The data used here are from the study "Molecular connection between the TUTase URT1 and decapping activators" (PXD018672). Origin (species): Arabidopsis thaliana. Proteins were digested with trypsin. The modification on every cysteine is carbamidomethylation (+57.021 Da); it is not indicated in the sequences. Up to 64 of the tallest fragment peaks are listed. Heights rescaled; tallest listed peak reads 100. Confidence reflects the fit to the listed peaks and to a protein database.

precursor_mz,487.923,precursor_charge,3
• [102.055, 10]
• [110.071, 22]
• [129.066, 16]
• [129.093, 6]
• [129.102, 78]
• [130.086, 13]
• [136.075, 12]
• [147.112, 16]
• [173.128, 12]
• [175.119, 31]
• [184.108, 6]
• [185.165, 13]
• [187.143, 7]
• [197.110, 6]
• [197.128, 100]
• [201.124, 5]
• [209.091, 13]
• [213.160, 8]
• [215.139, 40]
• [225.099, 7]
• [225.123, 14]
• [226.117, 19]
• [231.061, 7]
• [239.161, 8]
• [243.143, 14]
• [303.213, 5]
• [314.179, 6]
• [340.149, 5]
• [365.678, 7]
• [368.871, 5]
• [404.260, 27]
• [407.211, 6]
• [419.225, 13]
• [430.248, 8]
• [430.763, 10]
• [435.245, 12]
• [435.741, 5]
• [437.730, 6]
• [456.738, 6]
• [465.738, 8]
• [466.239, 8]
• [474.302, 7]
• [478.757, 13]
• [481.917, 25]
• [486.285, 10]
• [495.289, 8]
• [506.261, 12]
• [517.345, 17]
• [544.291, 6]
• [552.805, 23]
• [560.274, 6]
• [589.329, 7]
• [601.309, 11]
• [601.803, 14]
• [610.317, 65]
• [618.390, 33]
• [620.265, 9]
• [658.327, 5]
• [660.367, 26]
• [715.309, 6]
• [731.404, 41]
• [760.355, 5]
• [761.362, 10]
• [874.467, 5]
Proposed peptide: EIDDENKTLTKR
Conf.: 99%
Also possible: nothing close
Calculated monoisotopic mass: 1460.7471 Da
Observed mass: 1460.747 Da
Order not fixed by the main ion series: E1-I2, N6-K7
Peaks accounted for:
175.119  y1
303.213  y2
404.260  y3
517.345  y4
618.390  y5
430.763  y7 2+
495.289  y8 2+
552.805  y9 2+
368.871  y9 3+
610.317  y10 2+
407.211  y10 3+
486.285  y8-H2O 2+
544.291  y9-NH3 2+
601.309  y10-H2O 2+
601.803  y10-NH3 2+
225.123  b2-H2O
340.149  b3-H2O
102.055  a1
215.139  a2
481.917  prec-H2O 3+